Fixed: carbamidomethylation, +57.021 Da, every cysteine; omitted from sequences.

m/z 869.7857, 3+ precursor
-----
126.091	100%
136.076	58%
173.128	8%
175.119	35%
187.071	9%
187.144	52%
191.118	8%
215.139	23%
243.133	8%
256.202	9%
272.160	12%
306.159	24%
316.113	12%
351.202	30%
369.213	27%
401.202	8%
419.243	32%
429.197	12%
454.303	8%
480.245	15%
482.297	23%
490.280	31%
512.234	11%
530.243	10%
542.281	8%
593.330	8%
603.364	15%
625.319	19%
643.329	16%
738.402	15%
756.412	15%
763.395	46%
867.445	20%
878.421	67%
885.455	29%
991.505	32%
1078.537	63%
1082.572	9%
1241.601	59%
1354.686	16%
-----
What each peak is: 175.119 = y1 +R, 306.159 = y2 +M, 419.243 = y3 +L, 490.280 = y4 +A, 603.364 = y5 +L, 763.395 = y6 +C, 878.421 = y7 +D, 991.505 = y8 +L, 1078.537 = y9 +S, 1241.601 = y10 +Y, 1354.686 = y11 +I, 215.139 = b2 +TL, 272.160 = b3 +G, 401.202 = b4 +E, 530.243 = b5 +E, 643.329 = b6 +L, 756.412 = b7 +L, 885.455 = b8 +E, 512.234 = b5-H2O, 625.319 = b6-H2O, 738.402 = b7-H2O, 867.445 = b8-H2O, 187.144 = a2, 187.071 = int GE, 243.133 = int EL, 316.113 = int GEE, 351.202 = int PTK[Acetyl]-H2O, 369.213 = int PTK[Acetyl], 429.197 = int LGEE, 482.297 = int PTK[Acetyl]I, 126.091 = imm K(ac)-NH3, 136.076 = imm Y
Plausible peptides:
1) TLGEELLEPTK[Acetyl]IYSLDCLALMR (99%)
Elemental formula: C115H191N27O37S2
Monoisotopic mass: 2606.3336 Da
Precursor error: +0.7 ppm
Bond coverage: 18 of 21
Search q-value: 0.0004
Observed mass: 2606.335 Da
Order not shown by the fragments: T1-L2, P9-K11

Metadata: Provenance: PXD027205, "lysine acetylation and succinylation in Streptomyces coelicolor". The specimen is from Streptomyces coelicolor. Mycelium from TSB with 50 mM glucose was lysed in urea buffer with deacetylase inhibitors, TCA-precipitated and trypsin-digested. Acetyl- or succinyl-lysine peptides were enriched with antibody beads and run by nanoLC-MS/MS, data-dependent top 20, on a Q Exactive Orbitrap. Recorded for this sample: strain: M145; material: mycelium cells; medium: TSB with 50 mM glucose; time: log phase, 2 days. Digest: trypsin. For these measurements the instrument was Q Exactive HF-X and fragmentation was done by HCD.